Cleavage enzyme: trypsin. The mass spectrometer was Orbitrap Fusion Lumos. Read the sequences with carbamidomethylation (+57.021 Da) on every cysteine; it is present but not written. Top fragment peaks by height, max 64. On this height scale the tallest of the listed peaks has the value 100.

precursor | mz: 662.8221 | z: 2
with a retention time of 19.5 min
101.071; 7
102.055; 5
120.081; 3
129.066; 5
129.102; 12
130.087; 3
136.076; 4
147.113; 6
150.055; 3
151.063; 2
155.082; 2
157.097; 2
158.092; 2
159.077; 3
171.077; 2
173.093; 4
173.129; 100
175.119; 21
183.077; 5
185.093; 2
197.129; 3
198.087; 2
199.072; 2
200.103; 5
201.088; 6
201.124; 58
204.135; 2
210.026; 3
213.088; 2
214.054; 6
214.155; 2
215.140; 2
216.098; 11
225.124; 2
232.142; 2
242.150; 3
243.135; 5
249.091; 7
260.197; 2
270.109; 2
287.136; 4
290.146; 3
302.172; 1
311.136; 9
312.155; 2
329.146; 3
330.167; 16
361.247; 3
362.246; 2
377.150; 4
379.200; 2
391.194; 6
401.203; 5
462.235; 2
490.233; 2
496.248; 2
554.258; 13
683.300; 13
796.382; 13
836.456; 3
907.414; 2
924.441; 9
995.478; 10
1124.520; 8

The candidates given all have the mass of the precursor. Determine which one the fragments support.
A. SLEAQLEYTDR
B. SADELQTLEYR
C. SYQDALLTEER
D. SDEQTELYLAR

Option A, SLEAQLEYTDR.

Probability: 0.99
Annotated peaks:
immonium Q 101.071
immonium E 102.055
immonium Y 136.076
y1-NH3 158.092
internal EA-CO 173.093
a2 173.129
y1 175.119
internal EA-H2O 183.077
internal AQ 200.103
internal EA 201.088
b2 201.124
internal QL-CO 214.155
internal LE-CO 215.140
internal LE-H2O 225.124
internal QL 242.150
internal LE 243.135
y2 290.146
a3 302.172
internal EAQ-H2O 311.136
b3-H2O 312.155
internal EAQ 329.146
b3 330.167
y3 391.194
b4 401.203
y4 554.258
y5 683.300
y6 796.382
y7-NH3 907.414
y7 924.441
y8 995.478
y9 1124.520